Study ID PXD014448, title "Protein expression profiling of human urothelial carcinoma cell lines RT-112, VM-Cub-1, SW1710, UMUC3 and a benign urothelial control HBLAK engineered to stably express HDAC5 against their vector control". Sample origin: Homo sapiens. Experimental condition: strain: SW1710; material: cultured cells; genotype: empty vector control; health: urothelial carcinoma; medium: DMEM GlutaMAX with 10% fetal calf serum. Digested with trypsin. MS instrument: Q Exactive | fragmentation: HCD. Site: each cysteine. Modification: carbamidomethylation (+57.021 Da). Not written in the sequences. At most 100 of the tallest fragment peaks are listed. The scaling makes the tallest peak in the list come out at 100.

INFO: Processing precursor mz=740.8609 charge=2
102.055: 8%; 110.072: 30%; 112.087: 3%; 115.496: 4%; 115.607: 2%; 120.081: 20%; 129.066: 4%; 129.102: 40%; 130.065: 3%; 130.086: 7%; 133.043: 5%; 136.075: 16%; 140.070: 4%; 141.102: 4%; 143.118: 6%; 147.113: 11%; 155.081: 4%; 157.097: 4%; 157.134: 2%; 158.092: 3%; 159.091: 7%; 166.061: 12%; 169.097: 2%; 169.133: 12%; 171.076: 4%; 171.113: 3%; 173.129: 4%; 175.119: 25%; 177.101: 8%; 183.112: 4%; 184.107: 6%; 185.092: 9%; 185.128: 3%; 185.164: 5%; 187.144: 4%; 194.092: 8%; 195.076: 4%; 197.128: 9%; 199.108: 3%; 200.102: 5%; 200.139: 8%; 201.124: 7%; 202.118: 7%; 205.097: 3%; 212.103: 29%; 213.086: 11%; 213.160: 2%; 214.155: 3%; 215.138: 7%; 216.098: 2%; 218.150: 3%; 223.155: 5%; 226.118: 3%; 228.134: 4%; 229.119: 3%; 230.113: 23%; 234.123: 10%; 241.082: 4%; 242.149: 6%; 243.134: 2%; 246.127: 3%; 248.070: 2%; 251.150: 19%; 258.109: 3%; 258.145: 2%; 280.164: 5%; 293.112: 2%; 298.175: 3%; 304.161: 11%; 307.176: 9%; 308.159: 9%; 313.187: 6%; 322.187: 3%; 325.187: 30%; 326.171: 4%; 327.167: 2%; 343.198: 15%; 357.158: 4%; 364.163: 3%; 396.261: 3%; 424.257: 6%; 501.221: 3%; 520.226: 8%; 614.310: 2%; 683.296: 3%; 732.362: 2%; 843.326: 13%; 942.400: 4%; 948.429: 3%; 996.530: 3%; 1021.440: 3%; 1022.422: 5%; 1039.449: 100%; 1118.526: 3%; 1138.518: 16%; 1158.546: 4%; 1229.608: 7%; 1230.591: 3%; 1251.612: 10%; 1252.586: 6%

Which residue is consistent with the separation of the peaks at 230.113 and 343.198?
Between the peaks lies a gap of 113.085, matching leucine or isoleucine (L/I), for which the residue mass is 113.084.

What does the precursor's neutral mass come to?
The neutral mass is 1479.707 Da, from (m/z − 1.00728) × 2.

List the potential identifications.
1. QTIVPVCSYEER	99%

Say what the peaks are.
175.119,y1 +R
304.161,y2 +E
683.296,y5 +SYE
843.326,y6 +C
942.400,y7 +V
1039.449,y8 +P
520.226,y8^2+
1138.518,y9 +V
1251.612,y10 +I
230.113,b2 +QT
343.198,b3 +I
158.092,y1-NH3
1021.440,y8-H2O
1022.422,y8-NH3
212.103,b2-H2O
213.086,b2-NH3
325.187,b3-H2O
326.171,b3-NH3
424.257,b4-H2O
202.118,a2
169.133,internal VP-CO
185.164,internal IV-CO
187.144,internal TI-CO
197.128,internal VP
213.160,internal IV
215.138,internal TI
248.070,internal CS
293.112,internal YE
357.158,internal PVC
102.055,immonium E
112.087,immonium R-NH3
133.043,immonium C(cam)
136.075,immonium Y

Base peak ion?
You are looking at y8 at m/z 1039.449, which corresponds to the last 8 residues (PVCSYEER), charge 1+.

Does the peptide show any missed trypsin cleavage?
There are none.